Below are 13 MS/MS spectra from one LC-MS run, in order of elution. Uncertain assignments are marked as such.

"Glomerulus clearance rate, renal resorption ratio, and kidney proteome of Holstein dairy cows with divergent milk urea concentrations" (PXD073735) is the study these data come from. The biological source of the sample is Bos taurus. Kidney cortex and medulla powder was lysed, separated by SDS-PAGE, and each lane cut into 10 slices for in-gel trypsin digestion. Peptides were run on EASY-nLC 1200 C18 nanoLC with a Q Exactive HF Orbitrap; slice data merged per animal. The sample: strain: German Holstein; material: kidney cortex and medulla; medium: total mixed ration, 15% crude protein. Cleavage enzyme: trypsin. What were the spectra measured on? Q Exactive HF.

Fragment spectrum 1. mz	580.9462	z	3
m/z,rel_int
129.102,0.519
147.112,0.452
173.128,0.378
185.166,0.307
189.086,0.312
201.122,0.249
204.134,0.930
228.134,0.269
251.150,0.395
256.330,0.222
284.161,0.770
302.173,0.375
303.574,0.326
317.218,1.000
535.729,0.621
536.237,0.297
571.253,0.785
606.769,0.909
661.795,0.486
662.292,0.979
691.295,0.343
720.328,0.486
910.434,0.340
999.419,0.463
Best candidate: TSIVQAAAGGGHGGGGGSN[Deamidated]GK (85%)
Modified residues: deamidation on N19
Bonds covered: 9 of 20
Measured neutral mass: 1739.817 Da
Residues whose order the peaks leave open: T1-S2, V4-Q5, G9-H12, G13-N19
Fragment ions: 147.112: y(1) +K | 204.134: y(2) +G | 691.295: y(9) | 999.419: y(13) | 535.729: y(14)(2+) +A | 571.253: y(15)(2+) +A | 606.769: y(16)(2+) +A | 720.328: y(18)(2+) +VQ | 189.086: b(2) +TS | 302.173: b(3) +I | 129.102: y(1)-H2O | 661.795: y(17)-H2O(2+) | 662.292: y(17)-NH3(2+) | 284.161: b(3)-H2O | 173.128: int SI-CO | 201.122: int SI | 228.134: int VQ

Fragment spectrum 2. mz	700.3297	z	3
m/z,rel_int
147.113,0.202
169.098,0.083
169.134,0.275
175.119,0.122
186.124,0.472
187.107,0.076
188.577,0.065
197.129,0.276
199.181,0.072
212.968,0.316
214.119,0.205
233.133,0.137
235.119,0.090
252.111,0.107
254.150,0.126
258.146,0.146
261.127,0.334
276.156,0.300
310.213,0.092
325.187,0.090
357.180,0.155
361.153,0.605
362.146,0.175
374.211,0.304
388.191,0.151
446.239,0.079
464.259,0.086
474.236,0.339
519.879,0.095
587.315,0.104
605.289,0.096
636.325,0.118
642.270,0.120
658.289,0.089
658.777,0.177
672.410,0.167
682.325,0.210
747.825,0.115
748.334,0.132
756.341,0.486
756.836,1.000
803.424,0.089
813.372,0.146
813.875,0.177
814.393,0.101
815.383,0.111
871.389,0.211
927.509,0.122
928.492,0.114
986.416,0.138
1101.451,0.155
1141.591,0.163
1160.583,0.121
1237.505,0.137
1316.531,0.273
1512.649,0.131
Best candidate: NVM[Oxidation]LLPVGSADDGAHSQN[Deamidated]EK (75%) or NVM[Oxidation]LLPVGSADDGAHSQ[Deamidated]NEK (10%)
Measured neutral mass: 2097.967 Da
Fragment ions (best match): 147.113: y(1) +K | 276.156: y(2) +E | 871.389: y(8) | 986.416: y(9) +D | 1101.451: y(10) +D | 1316.531: y(13) +GSA | 658.777: y(13)(2+) | 1512.649: y(15) +PV | 756.836: y(15)(2+) | 813.372: y(16)(2+) +L | 214.119: b(2) +NV | 361.153: b(3) +M[Oxidation] | 474.236: b(4) +L | 587.315: b(5) +L | 927.509: b(9) | 258.146: y(2)-H2O | 747.825: y(15)-H2O(2+) | 186.124: a(2) | 169.134: int PV-CO | 197.129: int PV | 233.133: int M[Oxidation]L-CO | 254.150: int PVG | 261.127: int M[Oxidation]L | 310.213: int LPV | 374.211: int M[Oxidation]LL | 813.875: y(16)(2+) 13C

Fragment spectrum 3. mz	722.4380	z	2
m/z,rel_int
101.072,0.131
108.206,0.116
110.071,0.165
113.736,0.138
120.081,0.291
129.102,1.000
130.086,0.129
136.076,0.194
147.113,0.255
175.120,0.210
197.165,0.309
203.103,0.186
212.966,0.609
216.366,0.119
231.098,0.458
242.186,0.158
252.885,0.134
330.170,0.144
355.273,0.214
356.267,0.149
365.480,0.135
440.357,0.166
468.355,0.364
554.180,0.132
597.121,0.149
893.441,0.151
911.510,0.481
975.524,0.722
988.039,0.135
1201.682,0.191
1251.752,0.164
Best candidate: KILIPALM[Oxidation]VTAEK selected as M+1 (80%)
Measured neutral mass: 1442.861 Da (M+1 peak)
Fragment ions: 147.113: y(1) +K | 975.524: y(9) | 1201.682: y(11) +LI | 242.186: b(2) +KI | 355.273: b(3) +L | 468.355: b(4) +I | 129.102: y(1)-H2O | 130.086: y(1)-NH3 | 330.170: y(3)-NH3 | 440.357: a(4)

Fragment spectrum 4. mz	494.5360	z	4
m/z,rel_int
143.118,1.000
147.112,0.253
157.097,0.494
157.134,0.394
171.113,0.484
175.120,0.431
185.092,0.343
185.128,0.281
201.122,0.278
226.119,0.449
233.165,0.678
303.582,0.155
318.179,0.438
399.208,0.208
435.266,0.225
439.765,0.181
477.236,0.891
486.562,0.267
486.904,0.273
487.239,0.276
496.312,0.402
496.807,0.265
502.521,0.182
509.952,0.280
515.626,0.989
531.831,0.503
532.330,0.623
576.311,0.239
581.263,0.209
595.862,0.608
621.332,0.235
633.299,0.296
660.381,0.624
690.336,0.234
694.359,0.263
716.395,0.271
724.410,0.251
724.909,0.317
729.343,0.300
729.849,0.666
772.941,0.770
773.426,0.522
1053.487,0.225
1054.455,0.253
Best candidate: AVFLPQEQALSILHRPR (99%)
Modified residues: none
Bonds covered: 10 of 16
Measured neutral mass: 1974.115 Da
Residues whose order the peaks leave open: A1-V2, S11-P16
Fragment ions: 175.120: y(1) +R | 439.765: y(7)(2+) | 496.312: y(8)(2+) +L | 531.831: y(9)(2+) +A | 595.862: y(10)(2+) +Q | 660.381: y(11)(2+) +E | 724.410: y(12)(2+) +Q | 772.941: y(13)(2+) +P | 515.626: y(13)(3+) | 171.113: b(2) +AV | 318.179: b(3) +F | 143.118: a(2) | 532.330: y(9)(2+) 13C | 724.909: y(12)(2+) 13C

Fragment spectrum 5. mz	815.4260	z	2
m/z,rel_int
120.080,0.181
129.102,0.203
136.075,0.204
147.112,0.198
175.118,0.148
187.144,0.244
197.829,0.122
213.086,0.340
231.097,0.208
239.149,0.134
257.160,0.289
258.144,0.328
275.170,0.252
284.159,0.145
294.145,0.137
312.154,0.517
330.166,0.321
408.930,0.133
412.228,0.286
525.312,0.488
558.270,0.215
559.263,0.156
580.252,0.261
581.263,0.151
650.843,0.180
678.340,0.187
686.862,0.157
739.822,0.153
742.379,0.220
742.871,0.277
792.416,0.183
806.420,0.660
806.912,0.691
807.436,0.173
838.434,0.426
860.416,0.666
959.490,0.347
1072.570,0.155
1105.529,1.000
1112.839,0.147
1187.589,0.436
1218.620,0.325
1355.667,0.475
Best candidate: ETVLDIVPTDIHQK plus a sodium ion in place of a proton (+21.982 Da), site not determined (90%)
Measured neutral mass: 1628.837 Da
Fragment ions: 147.112: y(1) +K | 275.170: y(2) +Q | 412.228: y(3) +H | 525.312: y(4) +I | 860.416: y(7) +PTD[Cation:Na] | 959.490: y(8) +V | 1072.570: y(9) +I | 1187.589: y(10) +D | 650.843: y(11)(2+) +L | 231.097: b(2) +ET | 330.166: b(3) +V | 558.270: b(5) +LD | 1105.529: b(10) | 1218.620: b(11) +I | 1355.667: b(12) +H | 678.340: b(12)(2+) | 742.379: b(13)(2+) +Q | 129.102: y(1)-H2O | 257.160: y(2)-H2O | 258.144: y(2)-NH3 | 213.086: b(2)-H2O | 312.154: b(3)-H2O | 806.420: p-H2O(2+) | 806.912: p-NH3(2+)

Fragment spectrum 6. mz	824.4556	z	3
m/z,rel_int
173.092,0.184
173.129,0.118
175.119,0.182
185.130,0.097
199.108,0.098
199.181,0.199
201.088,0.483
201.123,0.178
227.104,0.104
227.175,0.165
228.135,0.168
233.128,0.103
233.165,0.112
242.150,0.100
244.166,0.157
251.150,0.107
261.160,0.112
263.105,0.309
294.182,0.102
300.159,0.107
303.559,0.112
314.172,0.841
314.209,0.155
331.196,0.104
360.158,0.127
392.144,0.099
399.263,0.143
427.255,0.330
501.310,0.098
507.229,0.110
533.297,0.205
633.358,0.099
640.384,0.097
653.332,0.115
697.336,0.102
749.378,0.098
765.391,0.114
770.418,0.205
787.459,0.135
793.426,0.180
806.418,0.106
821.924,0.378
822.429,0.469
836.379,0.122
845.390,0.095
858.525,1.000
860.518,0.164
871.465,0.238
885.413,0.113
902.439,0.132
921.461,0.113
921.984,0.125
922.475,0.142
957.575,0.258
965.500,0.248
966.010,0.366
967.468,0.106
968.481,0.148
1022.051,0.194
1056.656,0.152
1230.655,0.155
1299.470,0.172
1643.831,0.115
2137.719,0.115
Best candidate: AELLISTVGPEEC[Propionamide]VVPFLTRPK selected as M+2 (99%)
Modified residues: propionamide on C13
Bonds covered: 13 of 21
Measured neutral mass: 2470.345 Da (M+2 peak)
Residues whose order the peaks leave open: A1-E2, P10-C13, P16-L18, T19-R20, P21-K22
Fragment ions: 244.166: y(2) +PK | 501.310: y(4) +TR | 858.525: y(7) +PFL | 957.575: y(8) +V | 1056.656: y(9) +V | 793.426: y(13)(2+) | 821.924: y(14)(2+) +G | 871.465: y(15)(2+) +V | 921.984: y(16)(2+) +T | 965.500: y(17)(2+) +S | 1022.051: y(18)(2+) +I | 201.088: b(2) +AE | 314.172: b(3) +L | 427.255: b(4) +L | 173.092: a(2) | 399.263: a(4) | 173.129: int IS-CO | 199.108: int PE-CO | 199.181: int LL-CO | 201.123: int IS | 227.104: int PE | 227.175: int LL | 233.165: int FL-CO | 261.160: int FL | 314.209: int LIS | 822.429: y(14)(2+) 13C | 966.010: y(17)(2+) 13C

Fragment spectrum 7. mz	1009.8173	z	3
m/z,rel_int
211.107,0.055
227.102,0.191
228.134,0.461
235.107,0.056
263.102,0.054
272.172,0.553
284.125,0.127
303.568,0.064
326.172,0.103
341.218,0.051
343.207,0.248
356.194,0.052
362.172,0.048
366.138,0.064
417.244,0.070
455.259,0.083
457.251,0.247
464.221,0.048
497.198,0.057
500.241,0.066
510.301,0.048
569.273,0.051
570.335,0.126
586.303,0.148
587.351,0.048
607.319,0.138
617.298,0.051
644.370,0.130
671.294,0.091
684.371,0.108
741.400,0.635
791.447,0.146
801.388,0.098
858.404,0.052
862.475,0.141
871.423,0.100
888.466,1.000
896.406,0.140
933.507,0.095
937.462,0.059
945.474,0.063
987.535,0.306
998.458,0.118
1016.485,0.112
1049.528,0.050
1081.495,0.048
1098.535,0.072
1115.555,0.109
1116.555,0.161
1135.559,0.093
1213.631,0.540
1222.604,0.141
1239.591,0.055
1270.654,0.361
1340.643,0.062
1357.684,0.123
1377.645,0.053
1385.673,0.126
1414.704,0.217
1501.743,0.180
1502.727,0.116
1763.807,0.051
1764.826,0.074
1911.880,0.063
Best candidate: VQINMSQGSAVFDFSGSGPEVFGNLNAPR selected as M+2 (99%)
Modified residues: none
Bonds covered: 22 of 28
Measured neutral mass: 3026.430 Da (M+2 peak)
Residues whose order the peaks leave open: V1-Q2, S6-Q7, S9-A10, F12-D13, P19-E20, P28-R29
Fragment ions: 272.172: y(2) +PR | 343.207: y(3) +A | 457.251: y(4) +N | 570.335: y(5) +L | 684.371: y(6) +N | 741.400: y(7) +G | 888.466: y(8) +F | 987.535: y(9) +V | 1213.631: y(11) +PE | 607.319: y(11)(2+) | 1270.654: y(12) +G | 1357.684: y(13) +S | 1414.704: y(14) +G | 1501.743: y(15) +S | 228.134: b(2) +VQ | 341.218: b(3) +I | 455.259: b(4) +N | 586.303: b(5) +M | 801.388: b(7) +SQ | 858.404: b(8) +G | 1016.485: b(10) +SA | 1115.555: b(11) +V | 1377.645: b(13) +FD | 1340.643: y(13)-NH3 | 211.107: b(2)-NH3 | 569.273: b(5)-NH3 | 1098.535: b(11)-NH3 | 227.102: int PE | 235.107: int FS | 263.102: int FD | 284.125: int GPE | 326.172: int PEV | 356.194: int QIN | 362.172: int VFD | 1116.555: b(11) 13C

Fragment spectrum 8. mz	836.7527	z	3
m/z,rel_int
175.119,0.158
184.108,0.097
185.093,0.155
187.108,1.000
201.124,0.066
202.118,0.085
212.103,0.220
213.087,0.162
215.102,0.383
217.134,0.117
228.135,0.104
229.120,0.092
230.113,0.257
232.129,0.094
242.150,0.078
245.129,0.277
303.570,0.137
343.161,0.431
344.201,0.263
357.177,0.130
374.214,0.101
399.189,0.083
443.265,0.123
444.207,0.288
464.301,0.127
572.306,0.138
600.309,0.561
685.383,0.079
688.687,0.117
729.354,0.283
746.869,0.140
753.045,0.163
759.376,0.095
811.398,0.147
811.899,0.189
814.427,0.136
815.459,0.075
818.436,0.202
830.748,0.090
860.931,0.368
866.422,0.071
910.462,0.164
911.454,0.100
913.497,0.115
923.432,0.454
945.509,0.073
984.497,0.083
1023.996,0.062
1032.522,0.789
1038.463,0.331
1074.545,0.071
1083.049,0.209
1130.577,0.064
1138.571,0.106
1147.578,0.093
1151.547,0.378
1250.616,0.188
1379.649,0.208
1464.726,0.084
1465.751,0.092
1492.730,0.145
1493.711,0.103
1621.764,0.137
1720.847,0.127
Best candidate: DVQTPFVVELEVLDGHEPEAQR selected as M+1 (99%)
Modified residues: none
Bonds covered: 17 of 21
Measured neutral mass: 2507.236 Da (M+1 peak)
Residues whose order the peaks leave open: D1-V2, P5-F6, P18-E19, A20-Q21
Fragment ions: 175.119: y(1) +R | 374.214: y(3) +AQ | 600.309: y(5) +PE | 729.354: y(6) +E | 866.422: y(7) +H | 923.432: y(8) +G | 1038.463: y(9) +D | 1151.547: y(10) +L | 1250.616: y(11) +V | 1379.649: y(12) +E | 1492.730: y(13) +L | 746.869: y(13)(2+) | 1621.764: y(14) +E | 811.398: y(14)(2+) | 1720.847: y(15) +V | 860.931: y(15)(2+) | 910.462: y(16)(2+) +V | 1032.522: y(18)(2+) +PF | 1083.049: y(19)(2+) +T | 215.102: b(2) +DV | 343.161: b(3) +Q | 444.207: b(4) +T | 1023.996: y(18)-NH3(2+) | 1074.545: y(19)-NH3(2+) | 1138.571: y(20)-NH3(2+) | 187.108: a(2) | 830.748: p-NH3(3+) | 201.124: int VE-CO | 202.118: int QT-CO | 212.103: int QT-H2O | 217.134: int PF-CO | 228.135: int VQ | 229.120: int VE | 230.113: int QT | 245.129: int PF | 443.265: int PFVV | 572.306: int PFVVE | 811.899: y(14)(2+) 13C

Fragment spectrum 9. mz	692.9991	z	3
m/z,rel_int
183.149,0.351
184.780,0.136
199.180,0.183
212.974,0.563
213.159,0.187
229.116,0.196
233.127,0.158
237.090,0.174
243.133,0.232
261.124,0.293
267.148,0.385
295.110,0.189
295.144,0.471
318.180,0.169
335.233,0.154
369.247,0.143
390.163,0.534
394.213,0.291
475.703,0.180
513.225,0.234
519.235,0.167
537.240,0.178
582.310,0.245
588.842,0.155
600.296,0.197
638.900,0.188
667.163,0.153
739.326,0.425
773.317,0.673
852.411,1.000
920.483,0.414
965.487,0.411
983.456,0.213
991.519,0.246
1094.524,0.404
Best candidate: TN[Ammonia-loss]GKEPELLEPIPYEFM[Oxidation]A (35%)
Measured neutral mass: 2075.975 Da
Fragment ions: 237.090: y(2) +M[Oxidation]A | 773.317: y(6) | 983.456: y(8) +PI | 513.225: b(5) | 739.326: b(7) +PE | 852.411: b(8) +L | 965.487: b(9) +L | 1094.524: b(10) +E | 390.163: int PYE | 582.310: int PELLE

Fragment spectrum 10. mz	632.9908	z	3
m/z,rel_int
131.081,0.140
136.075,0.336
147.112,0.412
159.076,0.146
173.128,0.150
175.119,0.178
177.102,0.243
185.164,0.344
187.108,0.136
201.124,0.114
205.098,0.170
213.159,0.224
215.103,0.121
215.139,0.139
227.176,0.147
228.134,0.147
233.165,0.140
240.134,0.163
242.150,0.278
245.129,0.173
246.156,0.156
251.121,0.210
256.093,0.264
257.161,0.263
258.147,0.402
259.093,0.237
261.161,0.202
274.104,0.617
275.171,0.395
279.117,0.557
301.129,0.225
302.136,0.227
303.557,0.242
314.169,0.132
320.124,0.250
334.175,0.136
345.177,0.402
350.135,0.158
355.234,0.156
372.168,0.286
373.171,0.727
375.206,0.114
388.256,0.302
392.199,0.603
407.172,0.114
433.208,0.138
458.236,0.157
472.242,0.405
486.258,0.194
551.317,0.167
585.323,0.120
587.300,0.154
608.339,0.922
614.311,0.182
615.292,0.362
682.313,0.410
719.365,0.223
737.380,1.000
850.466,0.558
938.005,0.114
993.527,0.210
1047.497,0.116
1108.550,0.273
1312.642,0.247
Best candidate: ASDVVLGFDE[Methyl]LEGYLQK (90%)
Modified residues: methylation on E10
Bonds covered: 14 of 16
Measured neutral mass: 1895.951 Da
Residues whose order the peaks leave open: A1-S2, G7-F8
Fragment ions: 147.112: y(1) +K | 275.171: y(2) +Q | 388.256: y(3) +L | 551.317: y(4) +Y | 608.339: y(5) +G | 737.380: y(6) +E | 850.466: y(7) +L | 993.527: y(8) +E[Methyl] | 1108.550: y(9) +D | 1312.642: y(11) +GF | 159.076: b(2) +AS | 274.104: b(3) +D | 373.171: b(4) +V | 472.242: b(5) +V | 585.323: b(6) +L | 1047.497: b(10) | 257.161: y(2)-H2O | 258.147: y(2)-NH3 | 719.365: y(6)-H2O | 256.093: b(3)-H2O | 131.081: a(2) | 345.177: a(4) | 177.102: int GF-CO | 185.164: int VL-CO | 187.108: int DV-CO | 205.098: int GF | 213.159: int VL | 215.103: int DV | 242.150: int LQ | 259.093: int DE[Methyl] | 302.136: int SDV | 314.169: int DVV | 320.124: int GFD | 334.175: int GYL | 350.135: int EGY | 433.208: int LGFD | 136.075: imm(Y)

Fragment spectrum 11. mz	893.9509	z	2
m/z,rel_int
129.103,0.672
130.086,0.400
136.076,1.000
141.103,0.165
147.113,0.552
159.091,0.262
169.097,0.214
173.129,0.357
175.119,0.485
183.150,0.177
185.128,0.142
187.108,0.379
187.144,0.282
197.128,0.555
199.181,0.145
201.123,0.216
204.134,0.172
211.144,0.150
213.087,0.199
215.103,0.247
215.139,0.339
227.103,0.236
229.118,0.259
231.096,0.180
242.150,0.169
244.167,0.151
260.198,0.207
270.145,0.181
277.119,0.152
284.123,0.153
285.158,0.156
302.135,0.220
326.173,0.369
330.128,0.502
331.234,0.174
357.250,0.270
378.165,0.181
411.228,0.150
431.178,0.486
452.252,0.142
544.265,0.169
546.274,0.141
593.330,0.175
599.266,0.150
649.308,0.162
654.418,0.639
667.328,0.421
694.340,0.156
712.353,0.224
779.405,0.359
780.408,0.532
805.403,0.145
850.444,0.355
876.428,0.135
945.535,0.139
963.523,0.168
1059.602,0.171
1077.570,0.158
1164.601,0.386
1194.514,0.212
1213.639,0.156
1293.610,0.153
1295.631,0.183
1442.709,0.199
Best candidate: LTEFMSNLAWDFAIK selected as M+1 (99%)
Modified residues: none
Bonds covered: 12 of 14
Measured neutral mass: 1785.887 Da (M+1 peak)
Residues whose order the peaks leave open: L1-T2, D11-F12
Fragment ions: 147.113: y(1) +K | 260.198: y(2) +I | 331.234: y(3) +A | 593.330: y(5) +DF | 779.405: y(6) +W | 850.444: y(7) +A | 963.523: y(8) +L | 1077.570: y(9) +N | 1164.601: y(10) +S | 1295.631: y(11) +M | 1442.709: y(12) +F | 215.139: b(2) +LT | 129.103: y(1)-H2O | 130.086: y(1)-NH3 | 197.128: b(2)-H2O | 326.173: b(3)-H2O | 187.144: a(2) | 378.165: int TEF | 159.091: imm(W) | 780.408: y(6) 13C

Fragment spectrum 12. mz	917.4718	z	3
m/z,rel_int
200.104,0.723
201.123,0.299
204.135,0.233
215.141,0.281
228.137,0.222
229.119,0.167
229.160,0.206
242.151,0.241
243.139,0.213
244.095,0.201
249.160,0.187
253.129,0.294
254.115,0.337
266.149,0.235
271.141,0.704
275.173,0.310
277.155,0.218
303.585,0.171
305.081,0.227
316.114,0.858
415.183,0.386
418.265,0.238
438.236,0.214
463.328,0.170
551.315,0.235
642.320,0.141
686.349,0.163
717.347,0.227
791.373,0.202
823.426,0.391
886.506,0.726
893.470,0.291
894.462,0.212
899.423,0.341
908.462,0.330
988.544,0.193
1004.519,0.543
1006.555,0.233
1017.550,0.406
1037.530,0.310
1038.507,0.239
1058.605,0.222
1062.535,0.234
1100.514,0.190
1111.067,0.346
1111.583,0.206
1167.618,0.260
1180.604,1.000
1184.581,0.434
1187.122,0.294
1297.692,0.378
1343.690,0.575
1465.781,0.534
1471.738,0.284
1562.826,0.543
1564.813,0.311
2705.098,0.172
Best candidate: DAEVIVDWRPLDDALDSSSILYAGK selected as M+2 (90%)
Modified residues: none
Bonds covered: 7 of 24
Measured neutral mass: 2749.394 Da (M+2 peak)
Residues whose order the peaks leave open: D1-E3, V6-I20, G24-K25
Fragment ions: 204.135: y(2) +GK | 275.173: y(3) +A | 438.236: y(4) +Y | 551.315: y(5) +L | 1111.067: y(20)(2+) | 1167.618: y(21)(2+) +I | 316.114: b(3) +DAE | 415.183: b(4) +V | 908.462: y(9)-NH3

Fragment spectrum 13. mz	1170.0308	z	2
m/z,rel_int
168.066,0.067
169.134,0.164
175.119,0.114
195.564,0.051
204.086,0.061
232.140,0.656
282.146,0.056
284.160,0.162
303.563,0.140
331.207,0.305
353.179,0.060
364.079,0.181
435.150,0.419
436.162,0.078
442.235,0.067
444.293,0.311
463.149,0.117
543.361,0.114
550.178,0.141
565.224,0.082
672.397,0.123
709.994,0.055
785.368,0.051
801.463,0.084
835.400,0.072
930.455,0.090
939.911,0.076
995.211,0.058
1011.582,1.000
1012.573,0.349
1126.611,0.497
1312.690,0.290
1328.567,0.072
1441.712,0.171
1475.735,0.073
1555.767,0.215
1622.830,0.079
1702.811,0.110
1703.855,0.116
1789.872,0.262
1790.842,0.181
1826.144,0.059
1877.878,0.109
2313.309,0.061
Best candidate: DC[Trioxidation]PVSSFNEWDPLEEVIVGR (85%)
Modified residues: trioxidation on C2
Bonds covered: 14 of 19
Measured neutral mass: 2338.047 Da
Residues whose order the peaks leave open: D1-P3, S6-F7, P12-E14
Fragment ions: 175.119: y(1) +R | 232.140: y(2) +G | 331.207: y(3) +V | 444.293: y(4) +I | 543.361: y(5) +V | 672.397: y(6) +E | 1011.582: y(9) +PLE | 1126.611: y(10) +D | 1312.690: y(11) +W | 1441.712: y(12) +E | 1555.767: y(13) +N | 1789.872: y(15) +SF | 364.079: b(3) +DC[Trioxidation]P | 463.149: b(4) +V | 550.178: b(5) +S | 930.455: y(16)-NH3(2+) | 284.160: int PVS